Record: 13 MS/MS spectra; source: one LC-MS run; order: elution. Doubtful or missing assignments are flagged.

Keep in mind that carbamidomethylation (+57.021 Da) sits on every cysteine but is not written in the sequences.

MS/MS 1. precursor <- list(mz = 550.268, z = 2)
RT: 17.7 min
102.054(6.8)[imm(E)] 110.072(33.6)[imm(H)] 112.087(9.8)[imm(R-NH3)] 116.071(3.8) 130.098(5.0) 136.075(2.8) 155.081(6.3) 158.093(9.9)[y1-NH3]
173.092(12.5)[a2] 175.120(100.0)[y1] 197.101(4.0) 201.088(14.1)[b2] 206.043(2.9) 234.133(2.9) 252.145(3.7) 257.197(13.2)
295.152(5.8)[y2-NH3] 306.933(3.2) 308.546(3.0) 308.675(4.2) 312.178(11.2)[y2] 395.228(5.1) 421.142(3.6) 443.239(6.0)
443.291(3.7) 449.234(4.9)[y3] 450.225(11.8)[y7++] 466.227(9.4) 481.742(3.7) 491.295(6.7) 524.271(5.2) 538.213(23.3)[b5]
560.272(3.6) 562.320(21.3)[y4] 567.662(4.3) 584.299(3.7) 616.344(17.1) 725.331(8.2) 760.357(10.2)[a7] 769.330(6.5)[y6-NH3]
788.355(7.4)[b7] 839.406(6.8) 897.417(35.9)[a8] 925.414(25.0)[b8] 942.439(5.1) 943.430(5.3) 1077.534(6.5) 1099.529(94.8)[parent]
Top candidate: AEISDLHHR plus a sodium ion in place of a proton (+21.982 Da), site not determined
How sure: 90%

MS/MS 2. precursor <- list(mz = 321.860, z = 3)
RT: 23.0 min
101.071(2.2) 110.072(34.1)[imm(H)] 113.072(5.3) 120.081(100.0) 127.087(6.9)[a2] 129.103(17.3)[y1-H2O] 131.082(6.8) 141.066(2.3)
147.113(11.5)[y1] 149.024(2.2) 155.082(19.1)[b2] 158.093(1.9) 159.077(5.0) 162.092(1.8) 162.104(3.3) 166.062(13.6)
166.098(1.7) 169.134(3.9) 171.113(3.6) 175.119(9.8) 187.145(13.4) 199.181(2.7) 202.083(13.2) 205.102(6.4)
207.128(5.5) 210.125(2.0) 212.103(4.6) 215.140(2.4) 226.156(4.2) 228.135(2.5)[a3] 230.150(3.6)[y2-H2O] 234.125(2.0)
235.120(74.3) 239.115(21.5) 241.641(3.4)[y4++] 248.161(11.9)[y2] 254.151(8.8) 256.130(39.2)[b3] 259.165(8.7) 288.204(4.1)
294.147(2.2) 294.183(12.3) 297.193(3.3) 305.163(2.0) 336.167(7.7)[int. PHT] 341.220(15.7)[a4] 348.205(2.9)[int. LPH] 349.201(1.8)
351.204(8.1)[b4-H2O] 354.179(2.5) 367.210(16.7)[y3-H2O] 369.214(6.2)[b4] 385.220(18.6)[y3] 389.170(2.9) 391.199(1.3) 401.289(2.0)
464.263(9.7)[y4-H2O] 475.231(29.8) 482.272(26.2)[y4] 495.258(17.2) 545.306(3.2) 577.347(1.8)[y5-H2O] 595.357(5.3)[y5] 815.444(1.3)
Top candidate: PGTILPHTK
How sure: 99%

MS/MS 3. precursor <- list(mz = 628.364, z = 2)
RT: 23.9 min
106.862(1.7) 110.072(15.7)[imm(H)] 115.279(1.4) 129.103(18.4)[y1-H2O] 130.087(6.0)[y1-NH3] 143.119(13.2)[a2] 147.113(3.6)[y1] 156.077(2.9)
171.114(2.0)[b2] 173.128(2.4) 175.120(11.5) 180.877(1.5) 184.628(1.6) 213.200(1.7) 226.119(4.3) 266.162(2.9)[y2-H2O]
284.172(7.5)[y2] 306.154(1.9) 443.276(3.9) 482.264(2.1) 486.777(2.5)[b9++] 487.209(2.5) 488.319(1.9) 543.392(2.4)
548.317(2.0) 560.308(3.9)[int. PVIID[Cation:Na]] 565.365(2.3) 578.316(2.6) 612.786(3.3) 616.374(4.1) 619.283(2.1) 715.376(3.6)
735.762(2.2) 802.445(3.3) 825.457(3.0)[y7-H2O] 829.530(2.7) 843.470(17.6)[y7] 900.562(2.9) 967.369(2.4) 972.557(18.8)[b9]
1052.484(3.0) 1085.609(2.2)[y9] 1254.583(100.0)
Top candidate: GINKPVIIDHK plus a sodium ion in place of a proton (+21.982 Da), site not determined
How sure: 40%

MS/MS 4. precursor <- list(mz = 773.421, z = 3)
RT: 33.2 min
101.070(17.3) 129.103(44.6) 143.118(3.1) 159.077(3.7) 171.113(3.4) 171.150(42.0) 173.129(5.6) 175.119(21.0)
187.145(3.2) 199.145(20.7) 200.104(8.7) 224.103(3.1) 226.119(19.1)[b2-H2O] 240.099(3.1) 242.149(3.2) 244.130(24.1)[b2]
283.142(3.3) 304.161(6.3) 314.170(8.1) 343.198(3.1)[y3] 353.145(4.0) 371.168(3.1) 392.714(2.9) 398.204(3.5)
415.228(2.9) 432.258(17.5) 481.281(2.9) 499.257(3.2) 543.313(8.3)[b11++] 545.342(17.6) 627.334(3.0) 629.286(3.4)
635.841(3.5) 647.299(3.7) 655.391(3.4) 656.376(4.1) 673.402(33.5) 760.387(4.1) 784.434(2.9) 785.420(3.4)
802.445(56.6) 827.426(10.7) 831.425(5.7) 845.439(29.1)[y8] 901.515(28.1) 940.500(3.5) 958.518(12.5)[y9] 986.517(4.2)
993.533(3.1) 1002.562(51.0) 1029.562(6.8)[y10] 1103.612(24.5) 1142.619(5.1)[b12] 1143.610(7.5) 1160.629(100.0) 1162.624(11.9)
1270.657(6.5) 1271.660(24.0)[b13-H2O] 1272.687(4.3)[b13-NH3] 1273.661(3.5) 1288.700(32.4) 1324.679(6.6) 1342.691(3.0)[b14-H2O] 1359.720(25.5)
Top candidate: KDFALTVGVGPGFALGLFNAIPN
How sure: 30%

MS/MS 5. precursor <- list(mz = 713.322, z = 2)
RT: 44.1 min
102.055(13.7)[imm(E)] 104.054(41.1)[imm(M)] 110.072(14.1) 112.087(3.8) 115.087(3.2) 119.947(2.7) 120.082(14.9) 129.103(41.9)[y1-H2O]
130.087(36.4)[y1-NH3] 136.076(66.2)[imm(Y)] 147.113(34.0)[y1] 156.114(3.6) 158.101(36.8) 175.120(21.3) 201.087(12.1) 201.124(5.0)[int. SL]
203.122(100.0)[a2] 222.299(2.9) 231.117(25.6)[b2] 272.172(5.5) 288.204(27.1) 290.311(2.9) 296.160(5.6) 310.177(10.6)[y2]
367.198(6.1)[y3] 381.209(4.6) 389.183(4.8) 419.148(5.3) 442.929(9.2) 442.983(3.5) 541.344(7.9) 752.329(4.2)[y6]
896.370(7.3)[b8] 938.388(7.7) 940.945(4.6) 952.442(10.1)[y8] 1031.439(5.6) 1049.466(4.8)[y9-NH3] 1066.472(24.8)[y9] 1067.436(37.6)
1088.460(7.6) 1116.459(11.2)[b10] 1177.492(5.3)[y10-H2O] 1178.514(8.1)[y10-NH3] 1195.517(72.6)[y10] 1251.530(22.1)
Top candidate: MVENSLEAYGYK with a sodium ion in place of a proton (+21.982 Da) (unlocalised)
How sure: 90%

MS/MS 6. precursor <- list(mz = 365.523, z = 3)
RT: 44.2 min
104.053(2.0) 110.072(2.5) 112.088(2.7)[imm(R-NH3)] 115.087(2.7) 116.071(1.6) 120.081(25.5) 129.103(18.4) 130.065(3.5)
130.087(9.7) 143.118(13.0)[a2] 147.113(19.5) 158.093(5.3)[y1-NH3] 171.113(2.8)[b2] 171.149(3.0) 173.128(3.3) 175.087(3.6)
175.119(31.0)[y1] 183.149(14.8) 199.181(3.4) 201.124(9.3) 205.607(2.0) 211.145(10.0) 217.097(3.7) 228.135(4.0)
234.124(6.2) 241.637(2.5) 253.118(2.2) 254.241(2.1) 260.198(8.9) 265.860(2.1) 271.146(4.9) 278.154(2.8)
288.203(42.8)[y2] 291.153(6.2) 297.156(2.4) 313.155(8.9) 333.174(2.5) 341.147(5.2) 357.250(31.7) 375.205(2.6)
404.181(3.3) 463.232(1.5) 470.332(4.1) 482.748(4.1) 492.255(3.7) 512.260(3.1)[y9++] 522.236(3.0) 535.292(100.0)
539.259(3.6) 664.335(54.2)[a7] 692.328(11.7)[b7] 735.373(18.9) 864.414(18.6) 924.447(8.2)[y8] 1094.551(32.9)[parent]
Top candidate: AVAIAVEDIR and a calcium ion in place of two protons (+37.947 Da), position not fixed by the fragments
How sure: 90%

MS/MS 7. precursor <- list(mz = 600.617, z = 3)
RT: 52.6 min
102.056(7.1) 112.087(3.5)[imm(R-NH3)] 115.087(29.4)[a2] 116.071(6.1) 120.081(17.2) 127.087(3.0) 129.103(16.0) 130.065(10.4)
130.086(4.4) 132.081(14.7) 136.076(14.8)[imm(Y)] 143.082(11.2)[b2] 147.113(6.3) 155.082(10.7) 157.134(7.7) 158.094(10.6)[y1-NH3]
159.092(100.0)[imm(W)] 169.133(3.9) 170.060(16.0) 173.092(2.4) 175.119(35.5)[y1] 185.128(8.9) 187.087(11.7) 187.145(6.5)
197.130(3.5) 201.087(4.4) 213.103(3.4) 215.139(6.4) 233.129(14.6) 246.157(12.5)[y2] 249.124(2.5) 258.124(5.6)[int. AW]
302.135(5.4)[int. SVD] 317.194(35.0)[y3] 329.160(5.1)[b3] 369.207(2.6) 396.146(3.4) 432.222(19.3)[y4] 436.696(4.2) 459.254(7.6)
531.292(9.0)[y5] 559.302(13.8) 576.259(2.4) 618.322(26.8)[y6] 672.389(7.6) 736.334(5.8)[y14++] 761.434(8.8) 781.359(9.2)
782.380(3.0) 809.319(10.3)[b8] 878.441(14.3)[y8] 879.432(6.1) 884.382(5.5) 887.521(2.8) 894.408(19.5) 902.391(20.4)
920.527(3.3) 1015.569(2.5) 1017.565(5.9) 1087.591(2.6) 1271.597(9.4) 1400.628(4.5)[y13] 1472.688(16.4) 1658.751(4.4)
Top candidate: AAWAESNGLPYSVDAAR with a sodium ion in place of a proton (+21.982 Da) (unlocalised)
How sure: 90%

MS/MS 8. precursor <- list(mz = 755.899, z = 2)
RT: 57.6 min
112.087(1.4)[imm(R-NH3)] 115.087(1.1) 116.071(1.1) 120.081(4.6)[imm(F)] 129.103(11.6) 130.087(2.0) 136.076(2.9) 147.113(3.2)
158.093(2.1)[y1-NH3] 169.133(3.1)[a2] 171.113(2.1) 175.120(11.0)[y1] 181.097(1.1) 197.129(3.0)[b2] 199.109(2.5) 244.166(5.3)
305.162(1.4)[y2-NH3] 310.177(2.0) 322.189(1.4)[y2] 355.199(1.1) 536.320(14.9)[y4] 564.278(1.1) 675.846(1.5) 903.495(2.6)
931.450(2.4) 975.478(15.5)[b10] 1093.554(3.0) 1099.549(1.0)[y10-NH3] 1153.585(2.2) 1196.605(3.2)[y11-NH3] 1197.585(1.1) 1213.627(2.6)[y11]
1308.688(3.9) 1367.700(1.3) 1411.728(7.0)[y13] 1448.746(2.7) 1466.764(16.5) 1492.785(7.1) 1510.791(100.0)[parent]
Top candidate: VPTPTGSVVDLTFR + a sodium ion in place of a proton (+21.982 Da) (site open)
How sure: 40%

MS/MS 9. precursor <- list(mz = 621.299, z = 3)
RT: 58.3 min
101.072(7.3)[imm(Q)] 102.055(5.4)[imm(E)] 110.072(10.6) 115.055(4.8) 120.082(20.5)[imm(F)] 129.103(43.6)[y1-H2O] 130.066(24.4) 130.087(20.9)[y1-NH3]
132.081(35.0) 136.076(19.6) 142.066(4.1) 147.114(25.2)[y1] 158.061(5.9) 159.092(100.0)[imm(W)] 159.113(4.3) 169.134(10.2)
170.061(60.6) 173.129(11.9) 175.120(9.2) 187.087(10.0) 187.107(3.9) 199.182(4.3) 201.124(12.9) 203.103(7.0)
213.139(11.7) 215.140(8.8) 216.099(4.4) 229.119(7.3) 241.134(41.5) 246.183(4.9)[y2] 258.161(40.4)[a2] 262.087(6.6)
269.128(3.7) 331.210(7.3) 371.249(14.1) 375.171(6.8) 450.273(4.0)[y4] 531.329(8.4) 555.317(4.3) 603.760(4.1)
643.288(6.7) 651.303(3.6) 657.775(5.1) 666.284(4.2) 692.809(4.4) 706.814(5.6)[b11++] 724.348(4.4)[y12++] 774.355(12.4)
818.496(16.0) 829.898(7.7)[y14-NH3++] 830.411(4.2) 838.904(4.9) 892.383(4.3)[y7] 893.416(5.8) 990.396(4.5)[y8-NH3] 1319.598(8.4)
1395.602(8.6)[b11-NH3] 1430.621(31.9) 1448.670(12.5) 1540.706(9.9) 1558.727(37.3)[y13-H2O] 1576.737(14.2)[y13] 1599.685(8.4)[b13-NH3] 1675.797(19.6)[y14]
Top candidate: WVELAQKDFEQFGVK, carrying a calcium ion in place of two protons (+37.947 Da) at an undetermined site
How sure: 90%

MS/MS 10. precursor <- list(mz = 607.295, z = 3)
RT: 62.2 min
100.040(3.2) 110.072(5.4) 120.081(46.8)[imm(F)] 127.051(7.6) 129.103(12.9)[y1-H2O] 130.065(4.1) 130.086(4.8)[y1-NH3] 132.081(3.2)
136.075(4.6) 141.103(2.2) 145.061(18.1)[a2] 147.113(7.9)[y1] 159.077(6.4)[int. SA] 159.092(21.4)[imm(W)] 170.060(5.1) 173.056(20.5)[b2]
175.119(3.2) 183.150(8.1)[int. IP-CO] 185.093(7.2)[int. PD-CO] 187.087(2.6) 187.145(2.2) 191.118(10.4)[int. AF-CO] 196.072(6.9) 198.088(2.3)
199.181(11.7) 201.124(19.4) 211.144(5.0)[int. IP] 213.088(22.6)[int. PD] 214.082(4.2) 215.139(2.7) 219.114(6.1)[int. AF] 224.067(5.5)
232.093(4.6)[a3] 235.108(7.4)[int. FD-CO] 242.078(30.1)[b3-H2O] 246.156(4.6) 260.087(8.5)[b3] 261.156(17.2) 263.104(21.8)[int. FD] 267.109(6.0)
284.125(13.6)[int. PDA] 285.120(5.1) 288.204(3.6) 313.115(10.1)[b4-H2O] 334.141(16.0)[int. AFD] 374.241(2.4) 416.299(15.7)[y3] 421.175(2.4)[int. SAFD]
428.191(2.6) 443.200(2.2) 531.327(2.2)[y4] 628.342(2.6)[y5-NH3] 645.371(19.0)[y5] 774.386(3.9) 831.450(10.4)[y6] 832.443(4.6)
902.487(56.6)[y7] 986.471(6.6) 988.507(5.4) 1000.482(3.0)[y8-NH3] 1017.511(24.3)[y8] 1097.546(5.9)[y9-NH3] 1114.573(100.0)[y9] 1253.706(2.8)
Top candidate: N[Deamidated]GSAFDIPDAWNDRIK
How sure: 98%

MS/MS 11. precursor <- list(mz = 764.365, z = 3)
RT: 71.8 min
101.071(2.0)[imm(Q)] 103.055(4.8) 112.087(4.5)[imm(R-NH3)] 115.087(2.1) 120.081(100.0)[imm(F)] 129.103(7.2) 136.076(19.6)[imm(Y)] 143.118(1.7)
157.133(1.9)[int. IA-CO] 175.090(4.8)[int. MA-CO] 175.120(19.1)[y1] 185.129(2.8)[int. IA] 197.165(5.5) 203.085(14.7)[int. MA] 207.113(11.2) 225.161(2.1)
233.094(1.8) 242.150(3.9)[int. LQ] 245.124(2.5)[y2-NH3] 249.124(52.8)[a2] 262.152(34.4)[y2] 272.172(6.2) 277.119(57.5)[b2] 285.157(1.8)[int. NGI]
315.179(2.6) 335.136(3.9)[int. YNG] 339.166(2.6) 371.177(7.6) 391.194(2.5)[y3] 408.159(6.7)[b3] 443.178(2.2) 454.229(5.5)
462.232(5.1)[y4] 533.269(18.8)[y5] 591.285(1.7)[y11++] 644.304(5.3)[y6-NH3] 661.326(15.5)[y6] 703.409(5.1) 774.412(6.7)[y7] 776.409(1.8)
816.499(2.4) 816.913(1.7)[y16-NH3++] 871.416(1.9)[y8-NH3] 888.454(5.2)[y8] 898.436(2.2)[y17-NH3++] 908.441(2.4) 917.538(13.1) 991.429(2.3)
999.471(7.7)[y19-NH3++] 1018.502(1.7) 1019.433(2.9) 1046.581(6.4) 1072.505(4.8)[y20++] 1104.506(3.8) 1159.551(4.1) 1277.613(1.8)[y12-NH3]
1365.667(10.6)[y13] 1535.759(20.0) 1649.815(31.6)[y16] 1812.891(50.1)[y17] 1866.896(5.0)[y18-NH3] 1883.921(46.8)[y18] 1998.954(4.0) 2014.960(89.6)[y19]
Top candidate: FEMAYNGIAIAAENLQAAESR and a sodium ion in place of a proton (+21.982 Da), position not fixed by the fragments
How sure: 90%

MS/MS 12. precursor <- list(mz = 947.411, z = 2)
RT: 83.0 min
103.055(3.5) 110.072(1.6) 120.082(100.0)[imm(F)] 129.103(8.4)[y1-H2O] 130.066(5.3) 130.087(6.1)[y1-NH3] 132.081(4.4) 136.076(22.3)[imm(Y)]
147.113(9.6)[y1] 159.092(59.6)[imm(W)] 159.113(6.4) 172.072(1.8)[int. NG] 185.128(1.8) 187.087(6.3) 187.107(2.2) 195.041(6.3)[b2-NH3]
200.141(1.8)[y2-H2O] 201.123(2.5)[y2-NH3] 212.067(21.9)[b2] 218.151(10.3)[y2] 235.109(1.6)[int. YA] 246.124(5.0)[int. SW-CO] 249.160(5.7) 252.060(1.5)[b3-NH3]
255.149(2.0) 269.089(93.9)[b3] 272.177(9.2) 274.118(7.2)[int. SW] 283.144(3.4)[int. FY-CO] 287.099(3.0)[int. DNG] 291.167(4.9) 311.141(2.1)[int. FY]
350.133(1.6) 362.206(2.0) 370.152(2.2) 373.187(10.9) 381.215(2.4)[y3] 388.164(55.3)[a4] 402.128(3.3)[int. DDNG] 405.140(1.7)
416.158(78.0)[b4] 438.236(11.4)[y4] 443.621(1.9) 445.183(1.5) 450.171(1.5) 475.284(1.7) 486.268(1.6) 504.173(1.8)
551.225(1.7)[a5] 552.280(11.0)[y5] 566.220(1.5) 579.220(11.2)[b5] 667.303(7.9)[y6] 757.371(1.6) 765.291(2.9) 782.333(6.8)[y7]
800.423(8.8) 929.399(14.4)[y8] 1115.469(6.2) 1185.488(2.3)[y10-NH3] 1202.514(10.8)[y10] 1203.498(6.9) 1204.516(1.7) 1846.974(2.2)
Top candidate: N[Ammonia-loss]NGFYISWFDDNGYAK
How sure: 35%
Next best: NN[Ammonia-loss]GFYISWFDDNGYAK, probability 35%

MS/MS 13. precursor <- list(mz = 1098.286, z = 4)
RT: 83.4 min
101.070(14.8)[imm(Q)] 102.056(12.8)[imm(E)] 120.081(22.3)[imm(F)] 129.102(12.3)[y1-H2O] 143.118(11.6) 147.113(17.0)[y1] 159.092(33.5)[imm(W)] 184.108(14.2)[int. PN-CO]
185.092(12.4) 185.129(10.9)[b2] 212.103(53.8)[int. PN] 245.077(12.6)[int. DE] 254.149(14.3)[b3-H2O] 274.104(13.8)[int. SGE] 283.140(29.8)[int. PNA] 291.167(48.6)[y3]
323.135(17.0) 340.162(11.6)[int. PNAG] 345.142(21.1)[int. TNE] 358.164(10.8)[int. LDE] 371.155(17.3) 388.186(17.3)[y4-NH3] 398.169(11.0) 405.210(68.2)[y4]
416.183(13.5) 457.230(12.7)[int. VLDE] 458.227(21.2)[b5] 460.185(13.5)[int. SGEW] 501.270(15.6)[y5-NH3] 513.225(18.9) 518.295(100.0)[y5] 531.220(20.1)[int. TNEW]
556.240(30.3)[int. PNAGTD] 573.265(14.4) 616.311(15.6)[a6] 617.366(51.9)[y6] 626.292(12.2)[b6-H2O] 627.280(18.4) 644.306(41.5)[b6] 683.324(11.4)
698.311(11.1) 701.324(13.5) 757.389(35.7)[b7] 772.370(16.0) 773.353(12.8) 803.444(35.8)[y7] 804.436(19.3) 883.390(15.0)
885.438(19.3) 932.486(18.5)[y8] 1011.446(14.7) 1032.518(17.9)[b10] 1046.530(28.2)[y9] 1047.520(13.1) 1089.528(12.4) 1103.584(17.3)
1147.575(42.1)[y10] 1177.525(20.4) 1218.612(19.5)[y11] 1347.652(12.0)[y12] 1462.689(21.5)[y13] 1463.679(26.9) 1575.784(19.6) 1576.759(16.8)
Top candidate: LASGEWIGAFGLTEPNAGTDAAGQQTTAVLDEATNEWVLNGSK
How sure: 90%

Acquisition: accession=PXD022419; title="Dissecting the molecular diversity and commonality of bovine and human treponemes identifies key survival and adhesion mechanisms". Cleavage enzyme: trypsin. Spectra from Q Exactive.